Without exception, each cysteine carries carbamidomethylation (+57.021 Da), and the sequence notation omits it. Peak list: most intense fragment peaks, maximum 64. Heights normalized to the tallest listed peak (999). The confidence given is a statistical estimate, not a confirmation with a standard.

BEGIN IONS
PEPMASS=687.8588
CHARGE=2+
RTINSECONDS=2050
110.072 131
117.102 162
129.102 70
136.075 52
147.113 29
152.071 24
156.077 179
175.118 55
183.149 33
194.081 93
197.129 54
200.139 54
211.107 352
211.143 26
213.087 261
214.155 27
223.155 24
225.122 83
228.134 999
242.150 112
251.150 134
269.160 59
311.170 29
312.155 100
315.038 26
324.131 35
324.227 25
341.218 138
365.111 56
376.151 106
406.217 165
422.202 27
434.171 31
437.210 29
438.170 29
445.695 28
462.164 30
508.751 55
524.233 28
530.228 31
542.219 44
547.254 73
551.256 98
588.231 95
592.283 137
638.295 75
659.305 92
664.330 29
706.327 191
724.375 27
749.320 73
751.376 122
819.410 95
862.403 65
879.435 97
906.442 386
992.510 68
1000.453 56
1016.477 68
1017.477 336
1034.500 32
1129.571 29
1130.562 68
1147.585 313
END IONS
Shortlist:
1) VQIQSLNGEHLH | 99%
Modifications: none
Chemical formula: C59H95N19O19
Monoisotopic mass: 1373.7052 Da
Share of listed intensity explained: 61%
Cleavages seen: 9 of 11
From protein: Mitogen-activated protein kinase kinase kinase 14 (MAP3K14, Q99558)
Residues: 863-874
Taxon: Homo sapiens
Stretches of unproven order: V1-Q2, G8-E9
What each peak is: 228.13: b2, 906.44: y8, 211.11: b2-NH3, 1017.48: y9-NH3, 1147.59: y10, 706.33: y6, 156.08: y1, 406.22: y3, 341.22: b3, 592.28: y5, 251.15: y2-H2O, 110.07: immonium H, 242.15: int. QI, 819.41: y7, 1130.56: y10-NH3, 269.16: y2, 508.75: y9-H2O^2, 200.14: a2, 324.13: int. GEH, 1034.50: y9, 1129.57: y10-H2O, 438.17: int. NGEH, 214.16: int. QI-CO

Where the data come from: Sample source (organism): Homo sapiens. How were the ions fragmented? By HCD.